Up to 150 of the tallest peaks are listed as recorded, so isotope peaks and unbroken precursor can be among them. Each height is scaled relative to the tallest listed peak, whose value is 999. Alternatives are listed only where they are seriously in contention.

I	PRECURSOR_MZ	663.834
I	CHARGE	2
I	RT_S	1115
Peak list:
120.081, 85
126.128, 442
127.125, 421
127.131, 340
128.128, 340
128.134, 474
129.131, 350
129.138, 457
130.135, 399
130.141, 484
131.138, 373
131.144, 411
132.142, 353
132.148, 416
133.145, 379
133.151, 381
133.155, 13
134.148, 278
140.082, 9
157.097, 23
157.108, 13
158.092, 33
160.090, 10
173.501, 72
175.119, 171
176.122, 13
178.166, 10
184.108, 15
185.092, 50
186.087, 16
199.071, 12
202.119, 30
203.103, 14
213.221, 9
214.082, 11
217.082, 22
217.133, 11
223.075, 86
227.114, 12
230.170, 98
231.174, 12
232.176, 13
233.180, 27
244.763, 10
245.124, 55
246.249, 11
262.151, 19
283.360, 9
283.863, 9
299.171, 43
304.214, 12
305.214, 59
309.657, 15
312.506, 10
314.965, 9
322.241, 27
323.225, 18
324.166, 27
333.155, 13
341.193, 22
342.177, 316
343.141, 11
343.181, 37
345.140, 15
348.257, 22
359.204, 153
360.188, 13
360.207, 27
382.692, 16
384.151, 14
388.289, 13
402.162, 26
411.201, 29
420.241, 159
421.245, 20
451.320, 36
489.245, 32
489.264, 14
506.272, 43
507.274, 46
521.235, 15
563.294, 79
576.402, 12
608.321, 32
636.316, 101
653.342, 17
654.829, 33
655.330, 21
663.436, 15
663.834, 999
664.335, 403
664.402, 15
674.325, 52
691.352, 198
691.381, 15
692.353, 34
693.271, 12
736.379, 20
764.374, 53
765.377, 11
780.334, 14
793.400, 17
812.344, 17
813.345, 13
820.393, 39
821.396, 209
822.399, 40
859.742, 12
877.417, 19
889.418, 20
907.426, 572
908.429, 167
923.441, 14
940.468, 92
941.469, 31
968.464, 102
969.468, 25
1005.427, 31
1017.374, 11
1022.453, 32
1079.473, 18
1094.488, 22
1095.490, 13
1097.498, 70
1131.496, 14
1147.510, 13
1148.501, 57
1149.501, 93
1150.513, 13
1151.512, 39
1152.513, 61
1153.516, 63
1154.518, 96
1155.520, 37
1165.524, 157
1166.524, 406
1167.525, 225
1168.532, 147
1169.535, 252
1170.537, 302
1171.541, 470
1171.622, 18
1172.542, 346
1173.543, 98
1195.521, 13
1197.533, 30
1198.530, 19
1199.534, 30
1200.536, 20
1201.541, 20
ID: (tmtpro)-DSEQGFPSR 99%
Matched intensity: 73%
Bonds covered: 8 of 8
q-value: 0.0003
Protein: Protein piccolo (Pclo, Q9JKS6)
Neutral mass: 1325.653 Da
Residues the ladder does not order: none
Fragment matches:
663.834: parent^2
907.426: y8
130.141: reporter ion
128.134: reporter ion
129.138: reporter ion
126.128: reporter ion
127.125: reporter ion
132.148: reporter ion
131.144: reporter ion
664.335: parent^2 isotope
130.135: reporter ion
133.151: reporter ion
133.145: reporter ion
131.138: reporter ion
132.142: reporter ion
129.131: reporter ion
127.131: reporter ion
128.128: reporter ion
342.177: y3-17
134.148: reporter ion
821.396: b5
691.352: y6
175.119: y1
908.429: y8 isotope
420.241: b1
359.204: y3
968.464: b6
636.316: b3
940.468: a6
120.081: immonium F
563.294: y5
305.214: whole tag
245.124: y2-17
764.374: b4
674.325: y6-17
185.092: internal PS
507.274: b2
506.272: y4
822.399: b5 isotope
820.393: y7
343.181: y3-17 isotope
692.353: y6 isotope
158.092: y1-17
654.829: parent-18^2
489.245: y4-17
608.321: a3
941.469: a6 isotope
360.207: y3 isotope
402.162: internal SEQG
969.468: b6 isotope
157.097: internal PS-28
341.193: y3-18
217.082: internal SE
655.330: parent-18^2 isotope
736.379: a4
889.418: y8-18
421.245: b1 isotope
262.151: y2
793.400: a5
186.087: internal QG
345.140: internal SEQ
489.264: b2-18
157.108: y1-18
133.155: reporter ion
176.122: y1 isotope
333.155: internal QGF
199.071: internal SE-18
765.377: b4 isotope

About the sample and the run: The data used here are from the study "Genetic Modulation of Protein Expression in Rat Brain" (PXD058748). Sample species: Rattus norvegicus. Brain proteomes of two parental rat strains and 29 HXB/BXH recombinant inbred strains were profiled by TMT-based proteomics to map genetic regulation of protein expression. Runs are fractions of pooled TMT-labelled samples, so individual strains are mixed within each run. Conditions of this sample: material: whole brain. The peptides come from proteins digested with trypsin. How were the spectra acquired? On Orbitrap Fusion, using HCD.